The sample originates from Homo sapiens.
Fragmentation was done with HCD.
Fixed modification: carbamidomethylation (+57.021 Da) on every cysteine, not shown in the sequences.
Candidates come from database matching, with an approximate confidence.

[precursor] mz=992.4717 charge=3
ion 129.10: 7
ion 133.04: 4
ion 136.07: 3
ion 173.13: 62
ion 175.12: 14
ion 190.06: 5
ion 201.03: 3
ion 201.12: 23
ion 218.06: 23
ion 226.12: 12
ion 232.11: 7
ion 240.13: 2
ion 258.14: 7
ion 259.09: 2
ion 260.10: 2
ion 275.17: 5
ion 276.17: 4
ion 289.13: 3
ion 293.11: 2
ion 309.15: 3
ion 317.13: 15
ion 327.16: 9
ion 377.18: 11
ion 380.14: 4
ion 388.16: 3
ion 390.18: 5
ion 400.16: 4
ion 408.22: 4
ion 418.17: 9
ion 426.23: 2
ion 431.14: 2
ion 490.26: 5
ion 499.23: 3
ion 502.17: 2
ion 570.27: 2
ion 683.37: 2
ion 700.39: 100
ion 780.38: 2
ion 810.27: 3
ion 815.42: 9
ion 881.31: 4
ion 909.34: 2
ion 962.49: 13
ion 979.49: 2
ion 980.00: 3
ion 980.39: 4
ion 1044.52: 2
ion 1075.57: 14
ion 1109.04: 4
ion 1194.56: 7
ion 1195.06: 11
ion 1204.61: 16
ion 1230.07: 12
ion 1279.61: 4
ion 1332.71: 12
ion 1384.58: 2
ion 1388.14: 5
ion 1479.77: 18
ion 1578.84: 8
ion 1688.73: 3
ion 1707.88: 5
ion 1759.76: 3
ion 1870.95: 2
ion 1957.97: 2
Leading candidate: TVGCVAGDEESYEVFKELFDPIISDR (99%)
Chemical formula: C131H199N31O46S
Theoretical neutral mass: 2974.3906 Da
Share of listed intensity explained: 86%
From protein: Creatine kinase M-type (CKM, P06732)
Location: 71-96
Species: Homo sapiens
Assigned peaks:
ion 129.10: 7 ?
ion 133.04: 4 C(cam) immonium
ion 136.07: 3 Y immonium
ion 173.13: 62 a2
ion 175.12: 14 y1
ion 190.06: 5 int. GC-CO
ion 201.03: 3 ?
ion 201.12: 23 b2
ion 218.06: 23 int. GC
ion 226.12: 12 ?
ion 232.11: 7 int. CV-CO
ion 240.13: 2 b3-H2O
ion 258.14: 7 b3
ion 259.09: 2 int. EE
ion 260.10: 2 int. CV
ion 275.17: 5 ?
ion 276.17: 4 int. FK
ion 289.13: 3 ?
ion 293.11: 2 int. YE
ion 309.15: 3 ?
ion 317.13: 15 int. VGC
ion 327.16: 9 ?
ion 377.18: 11 y3
ion 380.14: 4 int. ESY
ion 388.16: 3 int. GCVA
ion 390.18: 5 a4
ion 400.16: 4 b4-H2O
ion 408.22: 4 ?
ion 418.17: 9 b4
ion 426.23: 2 ?
ion 431.14: 2 int. GDEE
ion 490.26: 5 y4
ion 499.23: 3 b5-H2O
ion 502.17: 2 ?
ion 570.27: 2 b6-H2O
ion 683.37: 2 y6-NH3
ion 700.39: 100 y6
ion 780.38: 2 ?
ion 810.27: 3 ?
ion 815.42: 9 y7
ion 881.31: 4 ?
ion 909.34: 2 ?
ion 962.49: 13 y8
ion 979.49: 2 y16++
ion 980.00: 3 y16++ 13C
ion 980.39: 4 ?
ion 1044.52: 2 ?
ion 1075.57: 14 y9
ion 1109.04: 4 ?
ion 1194.56: 7 y20++
ion 1195.06: 11 y20++ 13C
ion 1204.61: 16 y10
ion 1230.07: 12 y21++
ion 1279.61: 4 y22++
ion 1332.71: 12 y11
ion 1384.58: 2 ?
ion 1388.14: 5 y24++
ion 1479.77: 18 y12
ion 1578.84: 8 y13
ion 1688.73: 3 ?
ion 1707.88: 5 y14
ion 1759.76: 3 ?
ion 1870.95: 2 y15
ion 1957.97: 2 y16